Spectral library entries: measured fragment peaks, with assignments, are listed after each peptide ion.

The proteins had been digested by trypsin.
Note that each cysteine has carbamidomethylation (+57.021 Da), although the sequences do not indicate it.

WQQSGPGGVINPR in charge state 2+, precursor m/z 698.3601
101.071=16.1%[Q immonium] 129.102=5.8% 130.065=11.2% 132.081=5.2% 159.078=3.9% 159.091=100.0%[W immonium] 170.060=58.1% 175.119=5.5%[y1]
187.086=14.6% 204.113=28.0% 211.144=13.5% 215.118=4.5% 216.098=4.2%[internal QS] 225.044=3.3% 240.098=4.8% 253.096=4.0%
255.143=3.6%[y2-NH3] 261.156=9.7% 272.172=19.8%[y2] 287.150=4.7%[a2] 298.119=37.2%[b2-NH3] 299.061=3.1% 315.146=37.9%[b2] 324.228=17.6%
386.213=24.0%[y3] 400.868=2.6% 408.162=2.9% 409.150=3.5% 443.204=9.5%[b3] 450.175=2.8% 466.220=4.1% 499.295=11.3%[y4]
598.370=3.7%[y5] 655.387=8.6%[y6] 809.467=29.1%[y8] 810.459=14.8% 851.402=3.4% 866.479=40.8%[y9] 950.964=3.0% 953.516=65.5%[y10]
1064.546=11.5%[y11-NH3] 1081.575=58.4%[y11] 1143.583=3.7% 1192.594=11.2%[y12-NH3] 1209.606=4.3%
Match confidence: 99%